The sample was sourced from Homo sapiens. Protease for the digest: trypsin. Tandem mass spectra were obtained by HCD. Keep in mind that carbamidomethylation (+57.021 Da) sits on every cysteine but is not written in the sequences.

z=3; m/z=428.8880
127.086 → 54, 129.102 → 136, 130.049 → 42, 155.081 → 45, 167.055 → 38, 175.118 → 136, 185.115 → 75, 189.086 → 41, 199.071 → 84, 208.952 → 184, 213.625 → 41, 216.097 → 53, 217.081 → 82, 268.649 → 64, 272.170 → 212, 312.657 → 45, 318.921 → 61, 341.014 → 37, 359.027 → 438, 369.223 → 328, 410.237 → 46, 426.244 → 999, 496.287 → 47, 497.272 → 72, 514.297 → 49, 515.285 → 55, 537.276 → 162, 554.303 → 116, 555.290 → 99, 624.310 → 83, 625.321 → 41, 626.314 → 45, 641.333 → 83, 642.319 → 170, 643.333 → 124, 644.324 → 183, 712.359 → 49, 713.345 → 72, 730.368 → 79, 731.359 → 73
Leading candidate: KLGQSESQ[Deamidated]GPPR
Reliability: 0.90
Could also be: KLGQ[Deamidated]SESQGPPR (confidence 0.05)
The fragments leave the site open.
Mods: deamidation on Q8; Precursor mass error: -3.7 ppm; Matched intensity: 65%; From protein: 26S proteasome non-ATPase regulatory subunit 9 (PSMD9, O00233); Position in protein: 123-134; Species: Homo sapiens; Observed mass: 1283.642 Da; Residues whose order the peaks leave open: K1-S5
Fragment matches (first sequence): 127.09 = internal-GP-CO, 155.08 = internal-GP, 175.12 = y1, 185.12 = y3^2+, 189.09 = internal-SE-CO, 199.07 = internal-SE-H2O, 213.63 = y4^2+, 216.10 = internal-QS, 217.08 = internal-SE, 272.17 = y2, 312.66 = y6-H2O^2+, 369.22 = y3, 410.24 = b4-NH3, 426.24 = y4, 496.29 = b5-H2O, 497.27 = b5-NH3, 514.30 = b5, 555.29 = y5, 624.31 = y6-H2O, 625.32 = b6-H2O, 626.31 = b6-NH3, 642.32 = y6, 643.33 = b6, 712.36 = b7-H2O, 713.35 = b7-NH3, 730.37 = b7